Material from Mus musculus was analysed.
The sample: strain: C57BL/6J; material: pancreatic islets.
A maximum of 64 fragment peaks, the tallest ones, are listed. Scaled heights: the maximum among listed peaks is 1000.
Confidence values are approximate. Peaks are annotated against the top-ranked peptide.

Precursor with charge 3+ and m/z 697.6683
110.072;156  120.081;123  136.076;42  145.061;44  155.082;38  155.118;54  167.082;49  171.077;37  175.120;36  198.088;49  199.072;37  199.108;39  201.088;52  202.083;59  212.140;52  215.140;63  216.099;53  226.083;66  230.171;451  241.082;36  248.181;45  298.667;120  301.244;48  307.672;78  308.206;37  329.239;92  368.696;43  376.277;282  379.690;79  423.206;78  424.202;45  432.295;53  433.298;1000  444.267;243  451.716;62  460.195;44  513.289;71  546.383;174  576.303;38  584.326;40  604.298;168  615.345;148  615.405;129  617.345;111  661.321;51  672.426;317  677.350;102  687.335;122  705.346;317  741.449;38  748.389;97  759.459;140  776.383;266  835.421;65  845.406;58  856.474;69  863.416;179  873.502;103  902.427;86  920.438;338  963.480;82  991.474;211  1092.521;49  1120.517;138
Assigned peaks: 145.061 (internal-SG) | 198.088 (internal-ASG-H2O) | 201.088 (internal-AE) | 202.083 (internal-NS) | 216.099 (internal-ASG) | 230.171 (tag ion) | 301.244 (a1) | 308.206 (y4-H3PO4++) | 329.239 (b1) | 376.277 (y1) | 433.298 (y2) | 444.267 (b2) | 546.383 (y3) | 576.303 (a3) | 604.298 (b3) | 615.405 (y4-H3PO4) | 672.426 (y5-H3PO4) | 677.350 (a4) | 687.335 (b4-H2O) | 705.346 (b4) | 748.389 (a5) | 759.459 (y6-H3PO4) | 776.383 (b5) | 835.421 (a6) | 845.406 (b6-H2O) | 863.416 (b6) | 873.502 (y7-H3PO4) | 902.427 (b7-H2O) | 920.438 (b7) | 963.480 (a8) | 991.474 (b8) | 1092.521 (a9) | 1120.517 (b9)
Suggested sequence: (tmt)-VDC(cam)TASGAENSGS(ph)LGK(tmt)
Posterior probability: 98%
Also possible: none close
Error: +3.5 ppm
Share of listed intensity explained: 74%
Species: Mus musculus
Neutral mass: 2089.983 Da
Order not shown by the fragments: N10-S13